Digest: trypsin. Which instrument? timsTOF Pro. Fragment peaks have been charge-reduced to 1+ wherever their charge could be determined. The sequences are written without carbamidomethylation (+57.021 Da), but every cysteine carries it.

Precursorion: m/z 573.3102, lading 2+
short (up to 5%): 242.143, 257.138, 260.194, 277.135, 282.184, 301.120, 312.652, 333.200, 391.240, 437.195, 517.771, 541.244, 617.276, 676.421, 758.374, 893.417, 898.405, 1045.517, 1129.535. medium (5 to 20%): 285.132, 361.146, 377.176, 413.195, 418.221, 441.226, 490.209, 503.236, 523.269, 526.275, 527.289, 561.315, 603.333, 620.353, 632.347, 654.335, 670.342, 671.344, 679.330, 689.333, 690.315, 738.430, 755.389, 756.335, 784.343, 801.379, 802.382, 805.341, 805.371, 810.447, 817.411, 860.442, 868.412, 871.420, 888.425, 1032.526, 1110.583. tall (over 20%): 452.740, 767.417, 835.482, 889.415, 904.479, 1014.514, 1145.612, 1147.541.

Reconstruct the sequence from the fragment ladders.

The neutral mass calculated from the precursor m/z 573.3102 and charge 2+ is 1144.606 Da.

The y series goes from the C-terminus, and its starting value is water plus a proton (19.018):
y2 260.194: +241.176 = possibly K + L/I (order not shown)
y3 391.240: +131.046 = M
y5 620.353: +229.113 = possibly Q + T (order not shown)
y6 767.417: +147.064 = F
y7 904.479: +137.062 = H
y8 1032.526: +128.047 = Q
Mass difference, last y ion to MH+: 113.09 = L/I

With a proton (1.007) as the starting point, the b ladder from the N-terminus reads:
b 526.275: +525.268 = residues left unassigned
b 654.335: +128.060 = Q
b 755.389: +101.054 = T
Remaining mass between the last b ion and MH+ - H2O: 372.21 = residues left unassigned

These singly charged ions give only part of the sequence: LQHFQTM<241.176>. L is written for L/I.

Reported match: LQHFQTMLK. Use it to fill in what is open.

LK accounts for the 241.176 gap (calc. 241.179).
Total: 1144.606 Da calculated, 1144.606 Da from the precursor.

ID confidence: 99%
Labelled peaks:
260.194  y2
391.240  y3
620.353  y5
767.417  y6
904.479  y7
452.740  y7++
1032.526  y8
526.275  b4
654.335  b5
755.389  b6
1014.514  y8-H2O
868.412  b7-H2O
1145.612  precursor
413.195  int(QHF)